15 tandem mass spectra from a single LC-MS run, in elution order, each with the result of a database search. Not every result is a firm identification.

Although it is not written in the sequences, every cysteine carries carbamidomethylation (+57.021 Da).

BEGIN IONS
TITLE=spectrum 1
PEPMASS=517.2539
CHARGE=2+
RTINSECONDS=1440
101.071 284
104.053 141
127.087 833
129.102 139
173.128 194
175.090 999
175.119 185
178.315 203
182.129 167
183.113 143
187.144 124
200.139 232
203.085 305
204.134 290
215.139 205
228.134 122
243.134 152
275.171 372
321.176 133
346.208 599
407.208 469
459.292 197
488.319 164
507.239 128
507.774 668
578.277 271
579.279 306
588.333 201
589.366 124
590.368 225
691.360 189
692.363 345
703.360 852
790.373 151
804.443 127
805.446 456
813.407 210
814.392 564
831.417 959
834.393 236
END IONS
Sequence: AMQDEIAAGK
Confidence in the match: high, 99%
Molecular formula: C42H72N12O16S | Matched intensity: 55% | Measured neutral mass: 1032.493 Da | Stretches of unproven order: A1-M2, G9-K10
Interpreted peaks: 101.071 (immonium Q), 104.053 (immonium M), 129.102 (y1-H2O), 175.090 (a2), 203.085 (b2), 204.134 (y2), 215.139 (EI-CO internal), 243.134 (EI internal), 275.171 (y3), 346.208 (y4), 407.208 (y8-H2O++), 459.292 (y5), 588.333 (y6), 703.360 (y7), 813.407 (y8-H2O), 814.392 (y8-NH3), 831.417 (y8)
Probably co-isolated: QVILAADSSK (2+, m/z 516.29): 228.134 (b2), 321.176 (y3), 507.239 (y5), 578.277 (y6), 691.360 (y7), 804.443 (y8)

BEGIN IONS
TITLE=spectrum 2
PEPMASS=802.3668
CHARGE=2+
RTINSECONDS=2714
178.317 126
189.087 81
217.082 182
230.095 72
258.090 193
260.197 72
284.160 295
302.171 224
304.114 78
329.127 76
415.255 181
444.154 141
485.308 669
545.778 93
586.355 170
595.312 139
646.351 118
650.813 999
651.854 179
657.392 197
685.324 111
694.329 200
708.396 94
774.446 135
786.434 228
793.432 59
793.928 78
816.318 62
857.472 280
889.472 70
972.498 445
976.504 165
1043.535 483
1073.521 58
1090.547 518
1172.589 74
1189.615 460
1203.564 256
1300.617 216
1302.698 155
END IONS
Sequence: TDSPCADAEATPGALK
Confidence in the match: high, 99%
Molecular formula: C65H106N18O27S | Matched intensity: 61% | Measured neutral mass: 1602.719 Da | Stretches of unproven order: T1-D2, P12-A14, L15-K16
Interpreted peaks: 189.087 (a2), 217.082 (b2), 230.095 (PC-CO internal), 258.090 (PC internal), 260.197 (y2), 304.114 (b3), 329.127 (PCA internal), 444.154 (PCAD internal), 485.308 (y5), 586.355 (y6), 650.813 (y13++), 657.392 (y7), 685.324 (y14-H2O++), 694.329 (y14++), 786.434 (y8), 857.472 (y9), 972.498 (y10), 1043.535 (y11), 1203.564 (y12), 1300.617 (y13)
Probably co-isolated: STIIVNSDKGVEVSR (2+, m/z 802.44): 302.171 (b3), 415.255 (b4), 646.351 (y6), 774.446 (y7), 889.472 (y8), 976.504 (y9), 1090.547 (y10), 1189.615 (y11), 1302.698 (y12)

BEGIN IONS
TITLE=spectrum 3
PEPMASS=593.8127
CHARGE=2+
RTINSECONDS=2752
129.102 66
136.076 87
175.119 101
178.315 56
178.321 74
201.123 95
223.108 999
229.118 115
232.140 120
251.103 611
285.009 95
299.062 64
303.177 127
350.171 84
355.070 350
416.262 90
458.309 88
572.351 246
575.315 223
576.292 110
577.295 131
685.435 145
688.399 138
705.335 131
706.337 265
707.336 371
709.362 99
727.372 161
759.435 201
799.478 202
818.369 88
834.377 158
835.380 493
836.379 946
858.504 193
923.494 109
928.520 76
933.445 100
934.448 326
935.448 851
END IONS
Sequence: GSNENINGLIR
Confidence in the match: fairly high, 90%
Molecular formula: C48H83N17O18 | Matched intensity: 10% | Measured neutral mass: 1185.611 Da | Stretches of unproven order: G1-N3, G8-I10
Interpreted peaks: 175.119 (y1), 458.309 (y4), 572.351 (y5), 685.435 (y6), 799.478 (y7), 928.520 (y8)
Probably co-isolated: SYVEECLAGR (2+, m/z 592.27): 232.140 (y2), 251.103 (b2), 303.177 (y3), 350.171 (b3), 416.262 (y4), 576.292 (y5), 705.335 (y6), 834.377 (y7), 933.445 (y8)

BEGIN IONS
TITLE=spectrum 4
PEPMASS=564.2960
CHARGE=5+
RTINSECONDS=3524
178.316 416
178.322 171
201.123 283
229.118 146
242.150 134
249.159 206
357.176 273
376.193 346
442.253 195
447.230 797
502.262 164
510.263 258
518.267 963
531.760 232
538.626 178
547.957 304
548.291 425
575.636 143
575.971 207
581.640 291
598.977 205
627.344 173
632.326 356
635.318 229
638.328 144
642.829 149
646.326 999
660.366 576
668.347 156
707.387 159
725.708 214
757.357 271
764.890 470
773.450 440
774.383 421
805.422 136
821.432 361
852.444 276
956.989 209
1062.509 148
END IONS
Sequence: REDKPTSSKPSAPFITSTLQQAASNR
Confidence in the match: fairly high, 90%
Molecular formula: C119H197N37O42 | Matched intensity: 52% | Measured neutral mass: 2816.444 Da | Stretches of unproven order: R1-A12, P13-F14, S17-L19, S24-R26
Interpreted peaks: 242.150 (LQ internal), 376.193 (y3), 447.230 (y4), 510.263 (b14+++), 518.267 (y5), 547.957 (b15+++), 548.291 (b15+++ 13C), 581.640 (b16+++), 642.829 (b12++), 646.326 (y6), 757.357 (y7-NH3), 764.890 (b14++), 774.383 (y7), 821.432 (b15++), 956.989 (b18-H2O++)

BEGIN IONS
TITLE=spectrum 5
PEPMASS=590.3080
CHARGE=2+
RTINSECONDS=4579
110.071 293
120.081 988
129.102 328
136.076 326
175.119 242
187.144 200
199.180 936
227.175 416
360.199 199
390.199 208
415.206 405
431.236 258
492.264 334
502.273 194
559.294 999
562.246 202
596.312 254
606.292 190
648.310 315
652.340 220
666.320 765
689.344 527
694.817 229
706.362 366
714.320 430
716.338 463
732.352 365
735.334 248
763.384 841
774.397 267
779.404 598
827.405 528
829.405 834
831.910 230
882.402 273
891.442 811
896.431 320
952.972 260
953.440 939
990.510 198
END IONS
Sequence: LIAFEAMEGAK
Confidence in the match: fairly high, 90%
Molecular formula: C53H86N12O16S | Matched intensity: 25% | Measured neutral mass: 1178.601 Da | Stretches of unproven order: A6-K11
Interpreted peaks: 120.081 (immonium F), 129.102 (y1-H2O), 199.180 (a2), 227.175 (b2), 606.292 (y6), 735.334 (y7), 882.402 (y8), 953.440 (y9)

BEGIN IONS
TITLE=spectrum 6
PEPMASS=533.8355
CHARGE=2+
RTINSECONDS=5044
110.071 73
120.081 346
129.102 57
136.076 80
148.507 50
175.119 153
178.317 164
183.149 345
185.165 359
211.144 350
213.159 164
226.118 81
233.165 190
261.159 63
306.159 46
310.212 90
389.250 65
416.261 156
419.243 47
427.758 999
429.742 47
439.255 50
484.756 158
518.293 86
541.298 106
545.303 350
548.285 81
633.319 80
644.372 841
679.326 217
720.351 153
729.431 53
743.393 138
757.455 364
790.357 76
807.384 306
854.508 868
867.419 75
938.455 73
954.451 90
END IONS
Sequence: VLPLVEAVAR
Confidence in the match: high, 99%
Molecular formula: C49H87N13O13 | Matched intensity: 63% | Measured neutral mass: 1065.656 Da | Stretches of unproven order: V1-L2, A7-A9
Interpreted peaks: 175.119 (y1), 183.149 (LP-CO internal), 185.165 (a2), 211.144 (LP internal), 213.159 (b2), 310.212 (b3), 416.261 (y4), 419.243 (y8-NH3++), 427.758 (y8++), 439.255 (PLVE internal), 545.303 (y5), 644.372 (y6), 757.455 (y7), 854.508 (y8)

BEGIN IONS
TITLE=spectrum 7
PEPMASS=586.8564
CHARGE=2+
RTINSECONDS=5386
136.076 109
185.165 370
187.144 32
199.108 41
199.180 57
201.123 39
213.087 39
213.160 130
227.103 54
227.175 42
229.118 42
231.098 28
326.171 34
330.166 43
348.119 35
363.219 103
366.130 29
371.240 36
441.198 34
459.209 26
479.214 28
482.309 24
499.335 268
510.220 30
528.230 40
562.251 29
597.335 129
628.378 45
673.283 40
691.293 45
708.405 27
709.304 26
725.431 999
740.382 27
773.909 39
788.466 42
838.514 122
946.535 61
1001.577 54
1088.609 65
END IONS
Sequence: LLASPLFAAAAK
Confidence in the match: low, 60%
Measured neutral mass: 1171.698 Da
Interpreted peaks: 199.180 (a2), 201.123 (y2-NH3), 227.175 (b2), 788.466 (y8), 946.535 (y10)

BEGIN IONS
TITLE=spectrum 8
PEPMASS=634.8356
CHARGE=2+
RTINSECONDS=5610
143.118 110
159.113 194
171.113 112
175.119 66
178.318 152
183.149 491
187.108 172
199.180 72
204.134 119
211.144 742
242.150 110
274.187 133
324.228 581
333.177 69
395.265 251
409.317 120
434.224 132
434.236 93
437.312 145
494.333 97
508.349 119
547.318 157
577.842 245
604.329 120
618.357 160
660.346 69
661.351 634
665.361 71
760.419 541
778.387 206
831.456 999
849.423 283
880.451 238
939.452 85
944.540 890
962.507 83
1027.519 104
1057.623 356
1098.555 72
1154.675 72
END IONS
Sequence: GLAFSQIYDVR
Confidence in the match: fairly high, 90%
Molecular formula: C58H89N15O17 | Matched intensity: 11% | Measured neutral mass: 1267.657 Da | Stretches of unproven order: G1-L2, F4-Q6, I7-Y8
Interpreted peaks: 143.118 (a2), 171.113 (b2), 175.119 (y1), 242.150 (b3), 274.187 (y2), 665.361 (y5), 880.451 (b8), 1027.519 (y8), 1098.555 (y9)
Probably co-isolated: LPIIAVGGITEGK (2+, m/z 634.39): 204.134 (y2), 211.144 (b2), 324.228 (b3), 333.177 (y3), 434.224 (y4), 437.312 (b4), 508.349 (b5), 604.329 (y6), 661.351 (y7), 760.419 (y8), 831.456 (y9), 944.540 (y10), 1057.623 (y11), 1154.675 (y12)

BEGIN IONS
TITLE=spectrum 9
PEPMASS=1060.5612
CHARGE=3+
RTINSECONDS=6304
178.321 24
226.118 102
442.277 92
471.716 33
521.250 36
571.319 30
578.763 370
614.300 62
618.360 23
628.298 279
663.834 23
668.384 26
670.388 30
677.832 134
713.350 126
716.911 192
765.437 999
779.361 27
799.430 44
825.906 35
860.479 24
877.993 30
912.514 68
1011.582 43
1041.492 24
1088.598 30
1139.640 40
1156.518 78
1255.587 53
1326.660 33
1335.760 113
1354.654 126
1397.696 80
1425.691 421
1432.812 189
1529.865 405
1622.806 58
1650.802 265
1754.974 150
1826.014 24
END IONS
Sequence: RPVQHEYVDMVAPQPPPVQVIEVEPAVR
Confidence in the match: fairly high, 90%
Molecular formula: C143H227N39O41S | Matched intensity: 85% | Measured neutral mass: 3178.662 Da | Stretches of unproven order: R1-M10, P13-Q14, P17-V18, P25-R28
Interpreted peaks: 226.118 (PQ internal), 442.277 (y4), 571.319 (y5), 618.360 (PPPVQV internal), 628.298 (b10++), 668.384 (y12++), 670.388 (y6), 677.832 (b11++), 713.350 (b12++), 716.911 (y13++), 765.437 (y14++), 799.430 (y7), 825.906 (b14++), 877.993 (y16++), 912.514 (y8), 1011.582 (y9), 1139.640 (y10), 1255.587 (b10), 1326.660 (a11), 1335.760 (y12), 1354.654 (b11), 1397.696 (a12), 1425.691 (b12), 1432.812 (y13), 1529.865 (y14), 1622.806 (a14), 1650.802 (b14), 1754.974 (y16), 1826.014 (y17)

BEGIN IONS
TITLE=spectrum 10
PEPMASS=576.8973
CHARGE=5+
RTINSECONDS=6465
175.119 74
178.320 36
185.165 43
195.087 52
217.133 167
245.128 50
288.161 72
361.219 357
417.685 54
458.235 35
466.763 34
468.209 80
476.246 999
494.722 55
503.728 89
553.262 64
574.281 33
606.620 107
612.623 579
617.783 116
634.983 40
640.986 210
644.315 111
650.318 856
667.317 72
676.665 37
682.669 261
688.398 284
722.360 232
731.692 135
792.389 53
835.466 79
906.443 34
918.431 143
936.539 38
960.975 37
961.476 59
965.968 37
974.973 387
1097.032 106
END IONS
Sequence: HGWQSTHTAVEVLHHDLPFLVDSVR
Confidence in the match: high, 99%
Molecular formula: C130H194N38O37 | Matched intensity: 84% | Measured neutral mass: 2879.450 Da | Stretches of unproven order: H1-G2, W3-H7, L13-H14, S23-V24
Interpreted peaks: 175.119 (y1), 195.087 (b2), 217.133 (PF-CO internal), 245.128 (PF internal), 288.161 (y5++), 361.219 (y3), 417.685 (b7++), 458.235 (y4-H2O), 466.763 (y8++), 468.209 (b8++), 476.246 (y4), 494.722 (b9-H2O++), 503.728 (b9++), 553.262 (b10++), 574.281 (b15+++), 612.623 (b16+++), 617.783 (b11++), 650.318 (b17+++), 667.317 (b12++), 682.669 (b18+++), 688.398 (y6), 731.692 (b19+++), 792.389 (b14++), 835.466 (y7), 918.431 (b16++), 965.968 (b17-H2O++), 974.973 (b17++), 1097.032 (b19++)

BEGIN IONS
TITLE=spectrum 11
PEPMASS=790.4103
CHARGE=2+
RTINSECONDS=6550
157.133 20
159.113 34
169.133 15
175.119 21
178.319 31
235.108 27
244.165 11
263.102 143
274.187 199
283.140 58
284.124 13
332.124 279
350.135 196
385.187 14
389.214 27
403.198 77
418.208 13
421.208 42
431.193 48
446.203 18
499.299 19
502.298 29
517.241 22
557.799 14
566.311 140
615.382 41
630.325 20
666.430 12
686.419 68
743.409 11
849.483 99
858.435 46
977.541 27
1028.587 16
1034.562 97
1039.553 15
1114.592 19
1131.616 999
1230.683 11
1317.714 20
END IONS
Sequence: FDSVPGQYALLDVR
Confidence in the match: high, 99%
Molecular formula: C72H110N18O22 | Matched intensity: 87% | Measured neutral mass: 1578.806 Da | Stretches of unproven order: F1-D2
Interpreted peaks: 175.119 (y1), 235.108 (a2), 263.102 (b2), 274.187 (y2), 283.140 (PGQ internal), 332.124 (b3-H2O), 350.135 (b3), 389.214 (y3), 431.193 (b4-H2O), 446.203 (PGQY internal), 502.298 (y4), 517.241 (PGQYA internal), 557.799 (y10-NH3++), 566.311 (y10++), 615.382 (y5), 630.325 (PGQYAL internal), 686.419 (y6), 849.483 (y7), 977.541 (y8), 1034.562 (y9), 1114.592 (y10-NH3), 1131.616 (y10), 1230.683 (y11), 1317.714 (y12)

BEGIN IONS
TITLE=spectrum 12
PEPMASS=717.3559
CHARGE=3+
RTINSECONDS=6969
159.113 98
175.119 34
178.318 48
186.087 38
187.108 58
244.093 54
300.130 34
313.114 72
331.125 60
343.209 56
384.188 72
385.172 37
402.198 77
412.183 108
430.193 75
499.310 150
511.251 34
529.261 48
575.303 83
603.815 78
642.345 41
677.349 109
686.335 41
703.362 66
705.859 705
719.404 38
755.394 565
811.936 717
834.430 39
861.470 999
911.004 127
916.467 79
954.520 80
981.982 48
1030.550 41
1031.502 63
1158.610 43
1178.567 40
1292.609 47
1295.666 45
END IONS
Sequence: GQNVGVFGVNFDNVQGEELK
Confidence in the match: fairly high, 90%
Molecular formula: C94H144N26O32 | Matched intensity: 9% | Measured neutral mass: 2149.046 Da | Stretches of unproven order: G1-Q2, V4-V9, N13-V14, G16-K20
Interpreted peaks: 186.087 (b2), 300.130 (b3), 575.303 (y5), 686.335 (y6-NH3), 703.362 (y6), 916.467 (y8), 1031.502 (y9), 1178.567 (y10), 1292.609 (y11)
Probably co-isolated: AGDSVVLVGFGTFSVTDRPAR (3+, m/z 717.71): 175.119 (y1), 244.093 (b3), 331.125 (b4), 343.209 (y3), 430.193 (b5), 499.310 (y4), 529.261 (b6), 642.345 (b7)

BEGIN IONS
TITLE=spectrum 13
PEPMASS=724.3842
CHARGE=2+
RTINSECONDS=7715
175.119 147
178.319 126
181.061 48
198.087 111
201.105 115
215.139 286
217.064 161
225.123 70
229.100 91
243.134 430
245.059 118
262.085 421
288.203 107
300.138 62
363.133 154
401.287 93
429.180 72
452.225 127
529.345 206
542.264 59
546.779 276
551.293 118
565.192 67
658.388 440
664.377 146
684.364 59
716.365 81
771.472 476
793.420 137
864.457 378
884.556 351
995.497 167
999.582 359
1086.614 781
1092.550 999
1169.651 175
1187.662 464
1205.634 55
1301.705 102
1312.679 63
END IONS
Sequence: ELLPMAELVYGGR
Confidence in the match: high, 99%
Molecular formula: C65H106N16O19S | Matched intensity: 41% | Measured neutral mass: 1446.754 Da | Stretches of unproven order: E1-L2, Y10-G12
Interpreted peaks: 175.119 (y1), 215.139 (a2), 225.123 (b2-H2O), 243.134 (b2), 300.138 (PMA internal), 429.180 (PMAE internal), 452.225 (y4), 542.264 (PMAEL internal), 546.779 (y10++), 551.293 (y5), 664.377 (y6), 793.420 (y7), 864.457 (y8), 995.497 (y9), 1092.550 (y10), 1205.634 (y11)
Probably co-isolated: M(+15.99)NTSDLLEQLLR (2+, m/z 724.88): 262.085 (b2), 288.203 (y2), 363.133 (b3), 401.287 (y3), 529.345 (y4), 565.192 (b5), 658.388 (y5), 771.472 (y6), 884.556 (y7), 999.582 (y8), 1086.614 (y9), 1187.662 (y10), 1301.705 (y11)

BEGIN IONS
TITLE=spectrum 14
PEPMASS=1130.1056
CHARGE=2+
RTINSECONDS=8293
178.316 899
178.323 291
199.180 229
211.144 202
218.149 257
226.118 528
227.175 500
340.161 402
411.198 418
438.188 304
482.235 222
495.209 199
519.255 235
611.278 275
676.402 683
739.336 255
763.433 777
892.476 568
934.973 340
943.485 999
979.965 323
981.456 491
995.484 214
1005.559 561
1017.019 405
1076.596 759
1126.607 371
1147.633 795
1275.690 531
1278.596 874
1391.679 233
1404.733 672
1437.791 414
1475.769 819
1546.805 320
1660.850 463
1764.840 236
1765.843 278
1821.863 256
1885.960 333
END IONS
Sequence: LLFPQNAAEQAALESPTFAIK
Confidence in the match: high, 99%
Molecular formula: C104H163N25O31 | Matched intensity: 65% | Measured neutral mass: 2258.197 Da | Stretches of unproven order: P4-Q5, P16-K21
Interpreted peaks: 199.180 (a2), 226.118 (PQ internal), 227.175 (b2), 340.161 (PQN internal), 411.198 (PQNA internal), 482.235 (PQNAA internal), 611.278 (PQNAAE internal), 676.402 (y6), 763.433 (y7), 892.476 (y8), 934.973 (y18-NH3++), 943.485 (y18++), 1005.559 (y9), 1017.019 (y19++), 1076.596 (y10), 1147.633 (y11), 1275.690 (y12), 1404.733 (y13), 1475.769 (y14), 1546.805 (y15), 1660.850 (y16), 1885.960 (y18)

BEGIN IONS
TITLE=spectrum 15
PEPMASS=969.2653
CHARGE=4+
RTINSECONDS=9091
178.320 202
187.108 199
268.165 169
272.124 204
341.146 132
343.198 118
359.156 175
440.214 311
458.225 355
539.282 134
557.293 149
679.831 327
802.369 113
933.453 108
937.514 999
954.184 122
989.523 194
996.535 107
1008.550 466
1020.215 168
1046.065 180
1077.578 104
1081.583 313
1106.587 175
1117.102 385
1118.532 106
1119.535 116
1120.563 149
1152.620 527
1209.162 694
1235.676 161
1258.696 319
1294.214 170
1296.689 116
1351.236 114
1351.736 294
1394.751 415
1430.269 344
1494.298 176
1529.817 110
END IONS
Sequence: VSVGDVSTAAQASNAVLAAAIANKGDEKNIAPGLQFFTK
Confidence in the match: high, 99%
Molecular formula: C170H277N47O56 | Matched intensity: 85% | Measured neutral mass: 3873.032 Da | Stretches of unproven order: V1-S2, V3-G4, T8-A9, A22-K28, N29-I30, P32-K39
Interpreted peaks: 187.108 (b2), 268.165 (b3-H2O), 272.124 (VGD internal), 343.198 (b4), 359.156 (SVGD internal), 440.214 (b5-H2O), 458.225 (b5), 539.282 (b6-H2O), 557.293 (b6), 937.514 (y8), 989.523 (y18++), 996.535 (y29+++), 1008.550 (y9), 1020.215 (y30+++), 1046.065 (y19++), 1077.578 (y32+++), 1081.583 (y20++), 1106.587 (y33+++), 1117.102 (y21++), 1152.620 (y22++), 1209.162 (y23++), 1235.676 (y11), 1258.696 (y24++), 1294.214 (y25++), 1351.236 (y26++), 1351.736 (y26++ 13C), 1394.751 (y27++), 1430.269 (y28++), 1494.298 (y29++), 1529.817 (y30++)

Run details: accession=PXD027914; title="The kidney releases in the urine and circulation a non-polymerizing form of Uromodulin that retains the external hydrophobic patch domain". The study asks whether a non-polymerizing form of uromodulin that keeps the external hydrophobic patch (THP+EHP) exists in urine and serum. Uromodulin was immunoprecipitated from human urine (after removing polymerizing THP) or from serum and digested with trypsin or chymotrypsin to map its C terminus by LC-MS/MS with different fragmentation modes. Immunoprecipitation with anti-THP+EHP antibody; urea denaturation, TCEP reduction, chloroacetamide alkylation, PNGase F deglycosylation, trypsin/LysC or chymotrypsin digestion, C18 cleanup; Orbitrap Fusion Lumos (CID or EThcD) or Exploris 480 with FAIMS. Experimental condition: organism: Homo sapiens; method: Orbitrap Fusion Lumos, trypsin digest, EThcD. Proteins were proteolysed with trypsin. MS/MS fragmentation: HCD.